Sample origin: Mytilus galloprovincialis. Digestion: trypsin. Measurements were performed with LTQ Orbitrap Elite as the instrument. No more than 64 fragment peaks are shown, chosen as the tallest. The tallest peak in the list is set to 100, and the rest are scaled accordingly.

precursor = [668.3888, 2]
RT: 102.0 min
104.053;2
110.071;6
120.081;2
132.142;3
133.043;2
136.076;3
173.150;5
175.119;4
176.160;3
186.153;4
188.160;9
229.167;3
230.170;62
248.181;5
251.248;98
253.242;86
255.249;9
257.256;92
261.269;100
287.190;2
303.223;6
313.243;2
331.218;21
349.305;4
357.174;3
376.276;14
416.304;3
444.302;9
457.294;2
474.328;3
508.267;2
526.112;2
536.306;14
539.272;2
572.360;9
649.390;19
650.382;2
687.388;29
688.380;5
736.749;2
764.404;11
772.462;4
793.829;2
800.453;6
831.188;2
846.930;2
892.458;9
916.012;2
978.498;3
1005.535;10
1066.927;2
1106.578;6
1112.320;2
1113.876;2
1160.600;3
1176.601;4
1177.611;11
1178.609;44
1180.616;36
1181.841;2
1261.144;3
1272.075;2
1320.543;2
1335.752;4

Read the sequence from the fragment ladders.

The precursor at m/z 668.3888, charge 2+, has a neutral mass of 1334.763 Da.

The y ions, taken from the C-terminus, build up from water plus a proton (19.018):
y1 376.276: +357.258 = K(+229.16)
y2 536.306: +160.030 = C(+57.02)
y3 649.390: +113.084 = L/I
Beyond the last y ion, up to the whole peptide (MH+): 686.38 = residues not identified by this step

b-ion series, N-terminus onward, starting at 1.007 (a proton):
b1 331.218: +330.211 = T with the terminal +229.16
b2 444.302: +113.084 = L/I
b3 572.360: +128.058 = Q
b4 687.388: +115.028 = D
Final b -> MH+ less water: 630.37 = residues not identified by this step

The matched peptide reads (tmt)-TLQDLC(cam)K(tmt) and has a calculated mass of 1334.763 Da. Caveat: nothing in these steps tells L from I.

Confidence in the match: confident
Explained peaks: 376.276 y1, 536.306 y2, 649.390 y3, 331.218 b1, 444.302 b2, 572.360 b3, 687.388 b4, 303.223 a1, 416.304 a2, 133.043 imm C(cam), 230.170 tag ion